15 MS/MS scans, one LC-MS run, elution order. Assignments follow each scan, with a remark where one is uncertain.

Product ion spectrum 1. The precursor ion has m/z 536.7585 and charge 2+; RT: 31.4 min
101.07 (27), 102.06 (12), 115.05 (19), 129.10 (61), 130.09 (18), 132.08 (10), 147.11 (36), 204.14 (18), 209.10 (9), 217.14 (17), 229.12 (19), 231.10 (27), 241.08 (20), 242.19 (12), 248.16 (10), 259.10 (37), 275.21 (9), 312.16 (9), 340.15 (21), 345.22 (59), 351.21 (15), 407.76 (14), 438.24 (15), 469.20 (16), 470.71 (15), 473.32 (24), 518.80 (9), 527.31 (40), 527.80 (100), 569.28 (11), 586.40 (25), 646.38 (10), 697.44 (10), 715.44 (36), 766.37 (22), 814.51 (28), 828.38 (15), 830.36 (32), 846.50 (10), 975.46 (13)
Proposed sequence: PFGSSEYGTK
Certainty: moderate, 75%
Other possibilities: something else (very weak, 25%)
Assigned peaks: 102.06 = E immonium; 129.10 = y1-H2O+; 130.09 = y1-NH3+; 147.11 = y1+; 217.14 = a2+; 248.16 = y2+; 828.38 = y8+; 975.46 = y9+

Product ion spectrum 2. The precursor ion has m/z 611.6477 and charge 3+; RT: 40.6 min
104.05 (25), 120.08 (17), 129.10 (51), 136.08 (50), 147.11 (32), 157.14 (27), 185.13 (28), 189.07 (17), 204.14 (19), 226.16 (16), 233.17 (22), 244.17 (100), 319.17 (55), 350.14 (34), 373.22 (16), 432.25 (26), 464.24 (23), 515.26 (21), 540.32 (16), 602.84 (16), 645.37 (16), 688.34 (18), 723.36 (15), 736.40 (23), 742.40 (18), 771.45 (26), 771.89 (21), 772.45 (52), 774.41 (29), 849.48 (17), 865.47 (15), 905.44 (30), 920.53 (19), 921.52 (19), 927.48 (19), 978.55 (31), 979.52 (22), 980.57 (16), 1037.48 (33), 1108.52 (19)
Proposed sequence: ERINTQNAMENVIN[Deamidated]GK selected as M+1
Certainty: moderate, 65%
Other possibilities: something else (very weak, 35%)
Assigned peaks: 104.05 = M immonium; 129.10 = y1-H2O+; 147.11 = y1+; 204.14 = y2+; 319.17 = y3+; 432.25 = y4+; 464.24 = b8++; 645.37 = y6+; 742.40 = b6+; 774.41 = y7+; 927.48 = b8+

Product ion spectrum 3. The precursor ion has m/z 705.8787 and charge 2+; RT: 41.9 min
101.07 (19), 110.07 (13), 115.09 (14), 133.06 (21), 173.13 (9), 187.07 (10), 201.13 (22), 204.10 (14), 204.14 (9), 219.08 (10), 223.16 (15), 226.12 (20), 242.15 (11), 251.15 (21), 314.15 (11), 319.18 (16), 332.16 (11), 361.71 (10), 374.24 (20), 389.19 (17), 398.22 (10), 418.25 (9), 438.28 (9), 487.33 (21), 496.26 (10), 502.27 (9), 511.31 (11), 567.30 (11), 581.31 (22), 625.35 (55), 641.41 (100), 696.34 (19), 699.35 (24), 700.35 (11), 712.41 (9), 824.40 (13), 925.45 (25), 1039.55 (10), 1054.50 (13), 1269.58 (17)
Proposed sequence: SLIQQAAPNGVQAN
Certainty: strong, 90%
Calculated monoisotopic mass: 1409.7263 Da
Assigned peaks: 101.07 = Q immonium; 133.06 = y1+; 173.13 = a2+; 187.07 = y2-NH3+; 201.13 = b2+; 204.10 = y2+; 314.15 = y3-H2O+; 332.16 = y3+; 699.35 = y7+; 712.41 = b7+; 824.40 = y9-NH3+

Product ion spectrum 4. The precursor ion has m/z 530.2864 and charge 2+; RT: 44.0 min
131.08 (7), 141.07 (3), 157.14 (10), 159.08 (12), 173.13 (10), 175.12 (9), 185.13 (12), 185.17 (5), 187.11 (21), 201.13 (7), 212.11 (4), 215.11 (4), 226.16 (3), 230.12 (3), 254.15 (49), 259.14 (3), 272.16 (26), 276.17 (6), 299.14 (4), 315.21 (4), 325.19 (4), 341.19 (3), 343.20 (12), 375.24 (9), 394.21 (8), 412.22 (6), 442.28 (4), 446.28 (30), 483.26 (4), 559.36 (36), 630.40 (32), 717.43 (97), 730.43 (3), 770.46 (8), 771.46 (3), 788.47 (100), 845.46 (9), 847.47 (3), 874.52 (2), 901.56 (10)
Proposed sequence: no reliable match

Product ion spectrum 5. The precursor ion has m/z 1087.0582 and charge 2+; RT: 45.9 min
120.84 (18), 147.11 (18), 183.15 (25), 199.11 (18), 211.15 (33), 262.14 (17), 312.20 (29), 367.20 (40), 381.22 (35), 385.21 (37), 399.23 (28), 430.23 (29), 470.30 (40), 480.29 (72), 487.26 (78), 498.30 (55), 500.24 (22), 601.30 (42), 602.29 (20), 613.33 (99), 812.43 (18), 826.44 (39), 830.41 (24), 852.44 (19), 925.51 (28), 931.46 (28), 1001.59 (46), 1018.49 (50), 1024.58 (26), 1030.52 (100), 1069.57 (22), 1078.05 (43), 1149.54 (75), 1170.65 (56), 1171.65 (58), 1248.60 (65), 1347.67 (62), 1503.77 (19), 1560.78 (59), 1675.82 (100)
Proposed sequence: IPTSVN[Deamidated]GGVVVMSTTQNGPADK
Certainty: very strong, 99%
Calculated monoisotopic mass: 2172.0732 Da
Assigned peaks: 147.11 = y1+; 183.15 = a2+; 199.11 = internal PT; 211.15 = b2+; 262.14 = y2+; 312.20 = b3+; 381.22 = b4-H2O+; 385.21 = internal PTSV; 399.23 = b4+; 430.23 = y4+; 470.30 = a5+; 480.29 = b5-H2O+; 487.26 = y5+; 498.30 = b5+; 500.24 = internal PTSVN[Deamidated]; 601.30 = y6+; 613.33 = b6+; 826.44 = b9+; 830.41 = y8+; 925.51 = b10+; 931.46 = y9+; 1018.49 = y10+; 1024.58 = b11+; 1030.52 = y21++; 1078.05 = precursor-H2O++; 1149.54 = y11+; 1248.60 = y12+; 1347.67 = y13+; 1503.77 = y15+; 1560.78 = y16+; 1675.82 = y17+

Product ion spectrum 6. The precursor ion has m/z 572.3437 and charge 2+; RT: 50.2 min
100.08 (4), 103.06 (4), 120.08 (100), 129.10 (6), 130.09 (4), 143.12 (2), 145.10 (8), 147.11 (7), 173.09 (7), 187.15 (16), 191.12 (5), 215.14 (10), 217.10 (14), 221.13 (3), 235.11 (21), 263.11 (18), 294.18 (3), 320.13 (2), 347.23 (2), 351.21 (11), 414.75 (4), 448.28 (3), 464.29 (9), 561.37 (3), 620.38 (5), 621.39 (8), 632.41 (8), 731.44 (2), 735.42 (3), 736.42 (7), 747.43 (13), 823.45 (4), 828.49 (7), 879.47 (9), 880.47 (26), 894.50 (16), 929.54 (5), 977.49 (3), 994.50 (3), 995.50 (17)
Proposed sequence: TITPSLDLVGK
Certainty: moderate, 80%
Other possibilities: something else (very weak, 20%)
Assigned peaks: 129.10 = y1-H2O+; 130.09 = y1-NH3+; 147.11 = y1+; 187.15 = a2+; 215.14 = b2+; 414.75 = y8++; 731.44 = y7+; 828.49 = y8+; 929.54 = y9+

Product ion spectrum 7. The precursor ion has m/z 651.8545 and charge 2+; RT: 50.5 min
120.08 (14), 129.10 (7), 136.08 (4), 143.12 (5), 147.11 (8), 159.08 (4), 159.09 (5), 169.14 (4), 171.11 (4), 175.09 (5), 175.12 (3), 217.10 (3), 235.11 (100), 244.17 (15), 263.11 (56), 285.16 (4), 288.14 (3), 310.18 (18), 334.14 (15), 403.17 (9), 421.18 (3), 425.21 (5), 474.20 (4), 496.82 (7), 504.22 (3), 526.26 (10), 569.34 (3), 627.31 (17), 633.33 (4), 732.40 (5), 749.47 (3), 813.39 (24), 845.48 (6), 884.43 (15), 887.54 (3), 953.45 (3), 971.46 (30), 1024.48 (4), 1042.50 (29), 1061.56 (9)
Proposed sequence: AGIN[Deamidated]TIVELTDR
Certainty: moderate, 80%
Other possibilities: something else (very weak, 20%)
Assigned peaks: 175.12 = y1+; 633.33 = y5+; 732.40 = y6+; 845.48 = y7+; 1061.56 = y9+

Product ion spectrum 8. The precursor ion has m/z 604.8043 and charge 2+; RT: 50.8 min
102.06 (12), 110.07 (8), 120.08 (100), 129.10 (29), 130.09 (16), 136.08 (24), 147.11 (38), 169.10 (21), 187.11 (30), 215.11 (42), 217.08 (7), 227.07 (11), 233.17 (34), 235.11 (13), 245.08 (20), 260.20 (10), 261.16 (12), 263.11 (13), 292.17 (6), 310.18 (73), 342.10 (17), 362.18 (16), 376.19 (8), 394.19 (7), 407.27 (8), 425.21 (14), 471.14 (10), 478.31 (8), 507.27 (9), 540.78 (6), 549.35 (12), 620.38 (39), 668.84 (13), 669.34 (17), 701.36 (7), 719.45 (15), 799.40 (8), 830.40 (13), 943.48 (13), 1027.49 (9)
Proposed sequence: EDDEVAAAFLK selected as M+1
Certainty: very strong, 99%
Calculated monoisotopic mass: 1206.5768 Da
Assigned peaks: 102.06 = a1+; 120.08 = F immonium; 129.10 = y1-H2O+; 130.09 = y1-NH3+; 147.11 = y1+; 217.08 = a2+; 227.07 = b2-H2O+; 233.17 = internal FL-CO; 245.08 = b2+; 260.20 = y2+; 261.16 = internal FL; 342.10 = b3-H2O+; 407.27 = y3+; 471.14 = b4-H2O+; 478.31 = y4+; 549.35 = y5+; 620.38 = y6+; 719.45 = y7+

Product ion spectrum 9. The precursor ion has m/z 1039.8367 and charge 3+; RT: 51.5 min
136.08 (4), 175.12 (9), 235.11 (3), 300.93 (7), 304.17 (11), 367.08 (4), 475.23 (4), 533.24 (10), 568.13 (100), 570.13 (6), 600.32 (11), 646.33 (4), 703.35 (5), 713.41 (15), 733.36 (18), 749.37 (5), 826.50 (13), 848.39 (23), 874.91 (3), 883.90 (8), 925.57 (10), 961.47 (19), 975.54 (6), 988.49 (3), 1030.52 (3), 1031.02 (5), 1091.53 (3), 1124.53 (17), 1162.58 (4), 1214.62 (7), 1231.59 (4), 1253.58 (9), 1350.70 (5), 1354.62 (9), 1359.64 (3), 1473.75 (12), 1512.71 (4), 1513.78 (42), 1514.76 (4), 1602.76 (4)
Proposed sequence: YLSHVIIVNNM[Oxidation]STDGTTEYLDSLNDER selected as M+2
Certainty: moderate, 80%
Other possibilities: YLSHVIIVNN[Deamidated]M[Oxidation]STDGTTEYLDSLNDER selected as M+1 (very weak, 10%); YLSHVIIVN[Deamidated]NM[Oxidation]STDGTTEYLDSLNDER selected as M+1 (very weak, 10%)
The extra dalton could be deamidation or an isotope peak.
Assigned peaks (best match): 136.08 = Y immonium; 175.12 = y1+; 304.17 = y2+; 533.24 = y4+; 600.32 = b5+; 646.33 = y5+; 713.41 = b6+; 733.36 = y6+; 826.50 = b7+; 848.39 = y7+; 925.57 = b8+; 961.47 = y8+; 1124.53 = y9+; 1253.58 = y10+; 1354.62 = y11+; 1512.71 = y13+

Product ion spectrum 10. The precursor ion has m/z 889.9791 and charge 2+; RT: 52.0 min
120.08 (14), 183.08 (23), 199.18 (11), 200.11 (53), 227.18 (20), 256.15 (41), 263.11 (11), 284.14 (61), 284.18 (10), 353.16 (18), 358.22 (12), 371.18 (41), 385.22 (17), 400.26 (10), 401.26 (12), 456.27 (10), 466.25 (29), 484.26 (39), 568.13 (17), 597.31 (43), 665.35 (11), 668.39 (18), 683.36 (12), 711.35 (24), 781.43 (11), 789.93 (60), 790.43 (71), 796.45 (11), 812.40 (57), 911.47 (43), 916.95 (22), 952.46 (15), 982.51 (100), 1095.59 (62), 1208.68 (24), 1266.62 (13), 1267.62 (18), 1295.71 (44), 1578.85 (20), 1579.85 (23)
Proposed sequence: AQPWSLIAVTNPDTHK selected as M+1
Certainty: very strong, 99%
Calculated monoisotopic mass: 1776.9159 Da
Assigned peaks: 183.08 = b2-NH3+; 199.18 = internal LI-CO; 200.11 = b2+; 227.18 = internal LI; 256.15 = internal PW-CO; 284.14 = internal PW; 284.18 = y2+; 353.16 = internal PWS-H2O; 371.18 = internal PWS; 385.22 = y3+; 484.26 = internal PWSL; 597.31 = y5+; 665.35 = b6-H2O+; 668.39 = internal PWSLIA; 683.36 = b6+; 711.35 = y6+; 789.93 = y14++; 790.43 = y14++ isotope; 796.45 = b7+; 812.40 = y7+; 911.47 = y8+; 982.51 = y9+; 1095.59 = y10+; 1208.68 = y11+; 1295.71 = y12+; 1578.85 = y14+; 1579.85 = y14+ isotope

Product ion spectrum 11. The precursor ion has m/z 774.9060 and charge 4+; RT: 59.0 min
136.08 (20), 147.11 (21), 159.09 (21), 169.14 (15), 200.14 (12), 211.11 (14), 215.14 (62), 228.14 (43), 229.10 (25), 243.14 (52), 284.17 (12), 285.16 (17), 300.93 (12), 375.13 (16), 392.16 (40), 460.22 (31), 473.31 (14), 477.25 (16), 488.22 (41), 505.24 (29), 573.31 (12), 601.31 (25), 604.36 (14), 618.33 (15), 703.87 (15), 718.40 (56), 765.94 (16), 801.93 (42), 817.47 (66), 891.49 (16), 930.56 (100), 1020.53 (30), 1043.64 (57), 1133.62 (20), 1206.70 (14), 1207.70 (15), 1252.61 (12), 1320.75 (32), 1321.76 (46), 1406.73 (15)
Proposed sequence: IETLMNHEIAN[Deamidated]NLPVSWLETDIESAKK
Certainty: very weak, 25%
Other possibilities: IETLMNHEIANN[Deamidated]LPVSWLETDIESAKK (very weak, 25%); IETLMN[Deamidated]HEIANNLPVSWLETDIESAKK (very weak, 20%); IETLMNHEIANNLPVSWLETDIESAKK selected as M+1 (very weak, 15%); something else (very weak, 15%)
Assigned peaks (best match): 147.11 = y1+; 159.09 = W immonium; 215.14 = a2+; 243.14 = b2+; 284.17 = internal PVS; 460.22 = internal TLMN; 703.87 = y12++; 801.93 = y14++; 891.49 = y8+; 1020.53 = y9+; 1133.62 = y10+; 1406.73 = y12+

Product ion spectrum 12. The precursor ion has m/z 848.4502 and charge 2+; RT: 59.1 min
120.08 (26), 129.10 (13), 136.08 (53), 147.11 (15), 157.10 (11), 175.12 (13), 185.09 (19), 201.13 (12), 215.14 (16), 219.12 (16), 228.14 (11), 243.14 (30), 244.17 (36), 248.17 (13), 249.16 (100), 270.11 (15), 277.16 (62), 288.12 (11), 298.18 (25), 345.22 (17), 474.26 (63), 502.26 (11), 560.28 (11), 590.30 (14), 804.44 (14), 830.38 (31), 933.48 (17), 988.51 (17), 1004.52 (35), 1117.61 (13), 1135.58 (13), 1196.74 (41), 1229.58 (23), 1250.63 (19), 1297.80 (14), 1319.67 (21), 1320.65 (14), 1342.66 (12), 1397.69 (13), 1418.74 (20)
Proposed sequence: YIVDSLAETLNMTPK selected as M+1
Certainty: very strong, 99%
Calculated monoisotopic mass: 1693.8597 Da
Assigned peaks: 129.10 = y1-H2O+; 136.08 = Y immonium; 147.11 = y1+; 201.13 = internal SL; 215.14 = internal TL; 228.14 = internal LN; 244.17 = y2+; 249.16 = a2+; 277.16 = b2+; 345.22 = y3+; 560.28 = b5-H2O+; 590.30 = y5+; 804.44 = y7+; 933.48 = y8+; 1004.52 = y9+; 1117.61 = y10+; 1319.67 = y12+; 1418.74 = y13+

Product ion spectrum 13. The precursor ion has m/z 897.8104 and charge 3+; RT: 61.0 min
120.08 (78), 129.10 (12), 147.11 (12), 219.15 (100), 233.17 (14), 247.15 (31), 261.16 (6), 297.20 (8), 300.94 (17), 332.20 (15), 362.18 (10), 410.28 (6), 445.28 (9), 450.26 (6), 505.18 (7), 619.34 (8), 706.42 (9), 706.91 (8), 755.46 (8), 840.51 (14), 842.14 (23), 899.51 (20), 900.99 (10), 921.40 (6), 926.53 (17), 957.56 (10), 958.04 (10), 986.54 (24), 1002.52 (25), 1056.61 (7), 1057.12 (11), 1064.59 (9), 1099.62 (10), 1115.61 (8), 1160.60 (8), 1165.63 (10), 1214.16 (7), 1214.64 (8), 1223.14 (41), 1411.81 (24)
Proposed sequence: FVDN[Deamidated]SDVLFEIPAKLPESVTNEVK
Certainty: strong, 85%
Other possibilities: something else (very weak, 15%)
Calculated monoisotopic mass: 2690.3691 Da
Assigned peaks: 120.08 = F immonium; 129.10 = y1-H2O+; 147.11 = y1+; 219.15 = a2+; 233.17 = internal LF-CO; 247.15 = b2+; 261.16 = internal LF; 297.20 = internal PAK; 362.18 = b3+; 410.28 = internal IPAK; 1002.52 = y9+; 1064.59 = y19++; 1115.61 = y10+; 1165.63 = y21++; 1223.14 = y22++; 1411.81 = y13+

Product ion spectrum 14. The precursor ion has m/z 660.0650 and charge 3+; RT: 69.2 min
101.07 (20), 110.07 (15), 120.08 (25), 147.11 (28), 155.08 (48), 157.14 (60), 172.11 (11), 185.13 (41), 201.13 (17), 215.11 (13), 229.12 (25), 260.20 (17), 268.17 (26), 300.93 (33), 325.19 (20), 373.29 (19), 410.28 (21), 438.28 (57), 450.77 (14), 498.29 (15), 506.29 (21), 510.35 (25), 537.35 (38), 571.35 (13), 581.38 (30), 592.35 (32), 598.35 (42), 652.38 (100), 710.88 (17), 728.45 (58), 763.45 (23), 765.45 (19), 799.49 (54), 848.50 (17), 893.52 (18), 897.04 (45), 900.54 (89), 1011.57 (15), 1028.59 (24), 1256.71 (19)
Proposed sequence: LAPGLGLVDLQTAFAHLLK selected as M+1
Certainty: very strong, 99%
Calculated monoisotopic mass: 1976.1459 Da
Assigned peaks: 101.07 = Q immonium; 110.07 = H immonium; 120.08 = F immonium; 147.11 = y1+; 155.08 = internal PG; 157.14 = a2+; 185.13 = b2+; 201.13 = internal DL-CO; 215.11 = internal VD; 229.12 = internal DL; 260.20 = y2+; 268.17 = internal PGL; 325.19 = internal PGLG; 373.29 = y3+; 438.28 = internal PGLGL; 450.77 = y8++; 506.29 = y9-NH3++; 537.35 = internal PGLGLV; 571.35 = y10++; 581.38 = y5+; 598.35 = y17+++; 728.45 = y6+; 763.45 = y14++; 799.49 = y7+; 848.50 = y16++; 897.04 = y17++; 900.54 = y8+; 1011.57 = y9-NH3+; 1028.59 = y9+; 1256.71 = y11+

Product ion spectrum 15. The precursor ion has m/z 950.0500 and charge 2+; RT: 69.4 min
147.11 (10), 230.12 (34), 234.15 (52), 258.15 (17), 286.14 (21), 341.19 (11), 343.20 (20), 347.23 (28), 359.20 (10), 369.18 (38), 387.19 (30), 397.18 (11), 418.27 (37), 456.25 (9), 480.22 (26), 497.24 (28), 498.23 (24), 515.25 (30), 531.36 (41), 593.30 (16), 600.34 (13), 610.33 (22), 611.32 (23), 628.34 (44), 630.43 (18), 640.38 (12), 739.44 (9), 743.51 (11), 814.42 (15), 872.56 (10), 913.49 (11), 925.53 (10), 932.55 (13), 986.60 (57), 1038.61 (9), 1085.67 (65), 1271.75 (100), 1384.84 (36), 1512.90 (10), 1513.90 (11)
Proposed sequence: N[Deamidated]GLTQLWVNELVLAISK
Certainty: very strong, 98%
Calculated monoisotopic mass: 1898.0513 Da
Assigned peaks: 147.11 = y1+; 230.12 = internal TQ; 234.15 = y2+; 258.15 = a3+; 286.14 = b3+; 343.20 = internal LTQ; 347.23 = y3+; 359.20 = a4+; 369.18 = b4-H2O+; 387.19 = b4+; 418.27 = y4+; 456.25 = internal VNEL; 497.24 = b5-H2O+; 498.23 = b5-NH3+; 515.25 = b5+; 531.36 = y5+; 600.34 = a6+; 610.33 = b6-H2O+; 611.32 = b6-NH3+; 628.34 = b6+; 630.43 = y6+; 743.51 = y7+; 814.42 = b7+; 872.56 = y8+; 913.49 = b8+; 986.60 = y9+; 1085.67 = y10+; 1271.75 = y11+; 1384.84 = y12+; 1512.90 = y13+; 1513.90 = y13+ isotope

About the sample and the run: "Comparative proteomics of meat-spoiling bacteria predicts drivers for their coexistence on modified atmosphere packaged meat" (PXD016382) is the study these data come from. Sample details: material: bacterial cells; medium: meat simulation medium; time: exponential growth phase. Proteins were proteolysed with trypsin. Instrument: Q Exactive HF-X (fragmentation by HCD).